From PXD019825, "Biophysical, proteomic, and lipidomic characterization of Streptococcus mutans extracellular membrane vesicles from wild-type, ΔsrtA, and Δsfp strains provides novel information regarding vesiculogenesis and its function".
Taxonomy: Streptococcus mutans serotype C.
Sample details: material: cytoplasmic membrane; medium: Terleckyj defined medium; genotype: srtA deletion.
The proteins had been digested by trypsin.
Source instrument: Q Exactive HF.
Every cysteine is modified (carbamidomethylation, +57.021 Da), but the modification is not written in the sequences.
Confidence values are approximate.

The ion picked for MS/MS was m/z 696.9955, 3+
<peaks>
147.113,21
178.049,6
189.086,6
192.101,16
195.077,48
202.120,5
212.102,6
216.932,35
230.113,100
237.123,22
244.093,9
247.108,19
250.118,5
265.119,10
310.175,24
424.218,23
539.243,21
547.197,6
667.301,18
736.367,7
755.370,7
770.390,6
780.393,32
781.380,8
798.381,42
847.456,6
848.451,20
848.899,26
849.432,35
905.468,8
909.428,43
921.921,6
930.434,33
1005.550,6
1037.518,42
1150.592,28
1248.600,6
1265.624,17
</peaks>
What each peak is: 230.113 [b2] | 909.428 [y7] | 1037.518 [y8] | 798.381 [y13(2+)] | 930.434 [y15(2+)] | 780.393 [y6] | 1150.592 [y9] | 848.899 [y14(2+)] | 310.175 [y2] | 424.218 [y3] | 237.123 [internal-YT-CO] | 539.243 [y4] | 147.113 [y1] | 247.108 [internal-YT-H2O] | 667.301 [y5] | 1265.624 [y10] | 265.119 [internal-YT] | 244.093 [internal-DQ] | 1248.600 [y10-NH3] | 212.102 [b2-H2O] | 921.921 [y15-NH3(2+)] | 189.086 [internal-TS] | 202.120 [a2]
Putative peptide: TQYTSDQDLKELQDNYK
ID confidence: 99%
Modified residues: none | Formula: C89H137N23O35 | Calculated mass: 2087.9647 Da | Protein's organism: Streptococcus mutans | Observed mass: 2087.965 Da | Order not shown by the fragments: T1-Q2, S5-Q7